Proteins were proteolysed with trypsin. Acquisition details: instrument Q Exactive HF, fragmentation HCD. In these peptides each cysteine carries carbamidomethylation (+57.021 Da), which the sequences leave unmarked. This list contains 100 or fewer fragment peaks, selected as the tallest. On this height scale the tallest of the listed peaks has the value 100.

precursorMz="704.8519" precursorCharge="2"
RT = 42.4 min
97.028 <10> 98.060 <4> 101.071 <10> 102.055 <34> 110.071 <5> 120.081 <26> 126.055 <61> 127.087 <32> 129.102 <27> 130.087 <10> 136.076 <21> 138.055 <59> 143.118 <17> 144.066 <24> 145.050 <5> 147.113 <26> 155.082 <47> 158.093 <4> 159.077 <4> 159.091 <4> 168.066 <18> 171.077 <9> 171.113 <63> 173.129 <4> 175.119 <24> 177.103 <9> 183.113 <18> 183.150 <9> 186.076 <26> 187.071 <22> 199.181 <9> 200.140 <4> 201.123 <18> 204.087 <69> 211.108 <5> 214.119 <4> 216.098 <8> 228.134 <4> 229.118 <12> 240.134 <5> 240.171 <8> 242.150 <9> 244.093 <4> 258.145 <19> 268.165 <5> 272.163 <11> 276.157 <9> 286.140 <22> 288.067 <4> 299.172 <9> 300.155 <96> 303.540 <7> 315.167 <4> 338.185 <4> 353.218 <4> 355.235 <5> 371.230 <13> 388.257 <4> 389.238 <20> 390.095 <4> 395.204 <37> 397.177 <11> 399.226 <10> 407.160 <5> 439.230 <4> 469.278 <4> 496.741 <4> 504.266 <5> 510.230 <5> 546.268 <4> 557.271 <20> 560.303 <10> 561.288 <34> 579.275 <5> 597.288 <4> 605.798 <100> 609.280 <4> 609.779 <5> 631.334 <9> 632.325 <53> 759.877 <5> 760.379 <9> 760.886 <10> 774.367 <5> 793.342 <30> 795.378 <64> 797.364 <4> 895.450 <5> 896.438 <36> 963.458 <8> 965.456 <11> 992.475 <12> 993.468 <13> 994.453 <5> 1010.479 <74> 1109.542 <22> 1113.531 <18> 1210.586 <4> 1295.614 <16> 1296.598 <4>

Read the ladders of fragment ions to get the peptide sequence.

The 2+ precursor ion, m/z 704.8519, has neutral mass 1407.689 Da.

y ladder as read from the C-terminus, with water plus a proton (19.018) as the base:
y1 147.113: +128.095 = K
y2 276.157: +129.044 = a mass that would fit E
y3 389.238: +113.081 = L/I
y4 504.266: +115.028 = D
y5 561.288: +57.022 = G
y6 632.325: +71.037 = A
y8 896.438: +264.113 = a gap consistent with T + Y
y9 1010.479: +114.041 = N
y10 1109.542: +99.063 = V
y(n) 1295.614: +186.072 = a gap consistent with W, or A + D, or E + G
Spacing between the final y ion and MH+: 113.08 = L/I

b ladder (N-terminus first), start = proton (1.007):
b2 171.113: +170.106 = a gap consistent with A + V, or G + L/I
b3 300.155: +129.042 = E
b4 399.226: +99.071 = V

Across the two ladders, b 171.113 to the complement of y 1295.614: 57.02 = G

Partial sequence: LGEVN[264.113]AGDL[129.044]K. I and L are not distinguished.

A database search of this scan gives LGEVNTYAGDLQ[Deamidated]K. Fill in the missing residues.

264.113 = TY (calculated 264.111)
129.044 = Q[Deamidated] (calculated 129.043)
The whole peptide comes to 1407.688 Da, against 1407.689 measured.

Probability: 99%
Annotated peaks: {"imm(E)": 102.055, "y1-H2O": 129.102, "y1-NH3": 130.087, "imm(Y)": 136.076, "a2": 143.118, "y1": 147.113, "b2": 171.113, "int(AGD)": 244.093, "y2-H2O": 258.145, "a3": 272.163, "y2": 276.157, "int(GEV)": 286.140, "b3": 300.155, "int(VNT)": 315.167, "y3-H2O": 371.230, "y3": 389.238, "b4": 399.226, "y9-H2O++": 496.741, "y4": 504.266, "y10-H2O++": 546.268, "y5": 561.288, "b6-NH3": 597.288, "y6": 632.325, "y8": 896.438, "y9-H2O": 992.475, "y9": 1010.479, "y10": 1109.542, "y12": 1295.614}